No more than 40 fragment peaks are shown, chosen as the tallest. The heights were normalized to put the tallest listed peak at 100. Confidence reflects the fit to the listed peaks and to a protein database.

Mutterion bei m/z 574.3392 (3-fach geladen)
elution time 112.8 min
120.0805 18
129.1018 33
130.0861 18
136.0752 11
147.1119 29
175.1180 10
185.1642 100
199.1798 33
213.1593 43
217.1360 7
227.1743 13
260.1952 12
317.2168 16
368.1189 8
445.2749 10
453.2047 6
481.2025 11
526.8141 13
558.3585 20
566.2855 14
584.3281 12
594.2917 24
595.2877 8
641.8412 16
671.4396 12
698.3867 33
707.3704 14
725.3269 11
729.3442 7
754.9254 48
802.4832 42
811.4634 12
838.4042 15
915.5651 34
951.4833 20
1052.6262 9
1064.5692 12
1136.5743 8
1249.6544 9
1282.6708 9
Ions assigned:
147.1119  y1 +K
260.1952  y2 +I
317.2168  y3 +G
445.2749  y4 +Q
558.3585  y5 +L
671.4396  y6 +I
802.4832  y7 +M
915.5651  y8 +L
1052.6262  y9 +H
526.8141  y9^2
584.3281  y10^2 +D
1282.6708  y11 +D
641.8412  y11^2
698.3867  y12^2 +L
754.9254  y13^2 +L
811.4634  y14^2 +L
213.1593  b2 +VL
129.1018  y1-18
130.0861  y1-17
185.1642  a2
199.1798  int. LL-28
227.1743  int. LL
368.1189  int. DDH
481.2025  int. LDDH
Possible sequences:
1) VLLLDDHLMILQGIK (prob. 0.99)
Elemental formula: C79H137N19O21S; Theoretical neutral mass: 1719.9957 Da; Intensity explained: 75%; Bonds covered: 14 of 14; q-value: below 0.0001; Measured neutral mass: 1719.996 Da

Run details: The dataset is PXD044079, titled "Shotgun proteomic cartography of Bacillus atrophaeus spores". The sample was sourced from Bacillus atrophaeus ATCC 9372. Conditions of this sample: strain: ATCC 9372; material: spores; extract: SDS-PAGE single band, trypsin digest. Digestion was done with trypsin. What were the spectra measured on? Q Exactive HF.